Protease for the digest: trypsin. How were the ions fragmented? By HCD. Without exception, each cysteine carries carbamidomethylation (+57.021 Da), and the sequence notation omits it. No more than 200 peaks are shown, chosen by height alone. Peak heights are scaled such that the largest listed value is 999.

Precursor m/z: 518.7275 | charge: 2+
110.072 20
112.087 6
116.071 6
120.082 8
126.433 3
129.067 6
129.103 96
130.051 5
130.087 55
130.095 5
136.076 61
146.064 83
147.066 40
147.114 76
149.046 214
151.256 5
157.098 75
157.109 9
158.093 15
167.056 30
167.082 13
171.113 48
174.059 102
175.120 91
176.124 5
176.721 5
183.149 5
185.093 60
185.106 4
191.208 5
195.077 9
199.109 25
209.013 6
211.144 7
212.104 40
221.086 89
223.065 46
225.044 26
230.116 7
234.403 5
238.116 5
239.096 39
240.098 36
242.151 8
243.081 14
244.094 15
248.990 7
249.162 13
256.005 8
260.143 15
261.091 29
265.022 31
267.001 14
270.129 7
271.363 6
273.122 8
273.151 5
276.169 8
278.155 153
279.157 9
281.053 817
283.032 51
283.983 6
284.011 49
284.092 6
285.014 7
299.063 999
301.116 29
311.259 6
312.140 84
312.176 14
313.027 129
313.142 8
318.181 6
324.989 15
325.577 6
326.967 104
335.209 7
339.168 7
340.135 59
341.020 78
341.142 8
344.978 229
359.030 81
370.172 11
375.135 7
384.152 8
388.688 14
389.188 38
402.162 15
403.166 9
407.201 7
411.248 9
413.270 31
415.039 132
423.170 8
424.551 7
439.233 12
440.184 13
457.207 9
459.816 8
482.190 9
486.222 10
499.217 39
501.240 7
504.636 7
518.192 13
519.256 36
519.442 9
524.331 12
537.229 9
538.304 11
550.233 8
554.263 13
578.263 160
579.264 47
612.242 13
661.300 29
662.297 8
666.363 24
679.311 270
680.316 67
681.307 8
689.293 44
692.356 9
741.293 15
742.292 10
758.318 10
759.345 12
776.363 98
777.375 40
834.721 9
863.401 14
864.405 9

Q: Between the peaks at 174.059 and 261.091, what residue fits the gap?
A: The two peaks differ by 87.032; this matches serine (S), residue mass 87.032.

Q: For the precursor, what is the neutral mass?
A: The neutral mass is 1035.440 Da, from (m/z − 1.00728) × 2.

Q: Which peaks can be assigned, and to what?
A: 147.114 [y1 +K], 278.155 [y2 +M], 407.201 [y3 +E], 578.263 [y5 +GN], 679.311 [y6 +T], 776.363 [y7 +P], 388.688 [y7^2], 863.401 [y8 +S], 174.059 [b1 +(ac)-M], 261.091 [b2 +S], 129.103 [y1-H2O], 130.087 [y1-NH3], 260.143 [y2-H2O], 389.188 [y3-H2O], 661.300 [y6-H2O], 759.345 [y7-NH3], 243.081 [b2-H2O], 340.135 [b3-H2O], 612.242 [b6-H2O], 741.293 [b7-H2O], 146.064 [a1], 273.122 [int(TGN)], 301.116 [int(GNE)], 370.172 [int(PTGN)], 375.135 [int(NEM)], 402.162 [int(TGNE)], 499.217 [int(PTGNE)], 279.157 [y2 M+1], 403.166 [int(TGNE) M+1], 579.264 [y5 M+1], 680.316 [y6 M+1], 742.292 [b7-H2O M+1], 864.405 [y8 M+1]

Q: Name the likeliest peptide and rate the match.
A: (ac)-MSPTGNEMK
Match confidence: firm, 99%
Alternative assignments: none in contention